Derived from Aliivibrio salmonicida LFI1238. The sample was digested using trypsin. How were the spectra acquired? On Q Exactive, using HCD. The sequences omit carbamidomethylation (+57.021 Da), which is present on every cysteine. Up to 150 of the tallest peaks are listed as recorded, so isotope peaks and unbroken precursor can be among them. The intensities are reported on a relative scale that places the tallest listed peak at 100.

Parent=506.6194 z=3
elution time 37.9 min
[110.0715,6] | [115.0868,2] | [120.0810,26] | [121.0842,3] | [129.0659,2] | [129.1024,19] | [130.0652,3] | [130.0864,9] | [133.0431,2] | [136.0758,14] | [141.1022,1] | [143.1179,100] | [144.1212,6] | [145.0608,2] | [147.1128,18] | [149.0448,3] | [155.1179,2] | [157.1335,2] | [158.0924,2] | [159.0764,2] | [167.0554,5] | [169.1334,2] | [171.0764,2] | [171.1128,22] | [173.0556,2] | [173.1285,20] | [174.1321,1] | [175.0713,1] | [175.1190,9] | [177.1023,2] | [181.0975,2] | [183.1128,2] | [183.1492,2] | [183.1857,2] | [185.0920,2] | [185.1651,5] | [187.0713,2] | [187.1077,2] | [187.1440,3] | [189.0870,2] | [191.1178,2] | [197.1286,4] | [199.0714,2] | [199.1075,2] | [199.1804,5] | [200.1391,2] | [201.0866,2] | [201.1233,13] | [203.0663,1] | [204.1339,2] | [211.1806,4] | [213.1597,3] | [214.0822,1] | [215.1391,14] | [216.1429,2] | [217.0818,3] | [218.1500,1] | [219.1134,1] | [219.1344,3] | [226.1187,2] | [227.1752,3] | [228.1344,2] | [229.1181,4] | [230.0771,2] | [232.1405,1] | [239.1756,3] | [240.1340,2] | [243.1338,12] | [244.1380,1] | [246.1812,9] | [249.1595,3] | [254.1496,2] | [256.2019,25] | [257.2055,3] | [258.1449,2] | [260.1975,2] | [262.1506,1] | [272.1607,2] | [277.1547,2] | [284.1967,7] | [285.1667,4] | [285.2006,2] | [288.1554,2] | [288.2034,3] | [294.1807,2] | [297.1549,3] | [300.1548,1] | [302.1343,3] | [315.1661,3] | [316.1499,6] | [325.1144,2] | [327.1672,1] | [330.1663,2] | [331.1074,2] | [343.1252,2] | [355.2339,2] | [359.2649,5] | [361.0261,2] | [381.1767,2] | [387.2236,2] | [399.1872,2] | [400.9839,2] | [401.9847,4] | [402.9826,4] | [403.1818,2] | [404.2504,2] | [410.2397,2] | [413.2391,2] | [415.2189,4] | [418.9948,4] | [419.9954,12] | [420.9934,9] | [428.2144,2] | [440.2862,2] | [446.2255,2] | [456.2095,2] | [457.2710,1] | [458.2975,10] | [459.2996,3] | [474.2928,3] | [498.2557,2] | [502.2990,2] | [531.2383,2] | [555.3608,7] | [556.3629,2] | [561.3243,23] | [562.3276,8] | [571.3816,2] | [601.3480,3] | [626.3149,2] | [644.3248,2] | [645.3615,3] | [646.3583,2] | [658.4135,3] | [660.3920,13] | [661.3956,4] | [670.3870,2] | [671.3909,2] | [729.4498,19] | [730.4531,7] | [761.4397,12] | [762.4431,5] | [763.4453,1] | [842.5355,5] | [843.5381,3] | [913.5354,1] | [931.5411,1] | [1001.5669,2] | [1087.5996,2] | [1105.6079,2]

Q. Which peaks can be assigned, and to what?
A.
m/z 129.10: y1-H2O
m/z 130.09: y1-NH3
m/z 143.12: a2
m/z 144.12: a2 13C
m/z 145.06: int(SG)
m/z 147.11: y1
m/z 171.11: b2
m/z 173.13: int(TV-CO)
m/z 174.13: int(TV-CO) 13C
m/z 175.07: int(SS)
m/z 183.11: int(TV-H2O)
m/z 185.17: int(VI-CO)
m/z 187.11: int(VS)
m/z 187.14: int(LT-CO)
m/z 189.09: int(ES-CO)
m/z 197.13: int(LT-H2O)
m/z 199.07: int(ES-H2O)
m/z 201.12: int(TV)
m/z 203.07: int(SD)
m/z 213.16: int(VI)
m/z 215.14: int(LT)
m/z 216.14: int(LT) 13C
m/z 217.08: int(ES)
m/z 229.12: int(DI)
m/z 240.13: int(SGL-H2O)
m/z 243.13: int(IE)
m/z 244.14: int(IE) 13C
m/z 246.18: y2
m/z 256.20: a3
m/z 257.21: a3 13C
m/z 258.14: int(SGL)
m/z 272.16: y5-H2O++
m/z 284.20: b3
m/z 285.20: b3 13C
m/z 288.16: int(TVS)
m/z 302.13: int(VSD)
m/z 316.15: int(SDI)
m/z 330.17: int(IES)
m/z 359.26: y3
m/z 403.18: int(TVSD)
m/z 413.24: b4
m/z 415.22: int(VSDI)
m/z 474.29: y4
m/z 561.32: y5
m/z 562.33: y5 13C
m/z 626.31: b7-H2O
m/z 644.32: b7
m/z 660.39: y6
m/z 661.40: y6 13C
m/z 761.44: y7
m/z 762.44: y7 13C
m/z 763.45: y7 13C2
m/z 913.54: y9-H2O
m/z 931.54: y9
m/z 1087.60: y11-H2O
m/z 1105.61: y11

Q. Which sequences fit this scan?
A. AVIESSGLTVSDIVK (near certain)

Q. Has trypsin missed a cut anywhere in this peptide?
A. None.

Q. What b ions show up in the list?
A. b2, b3, b4 and b7.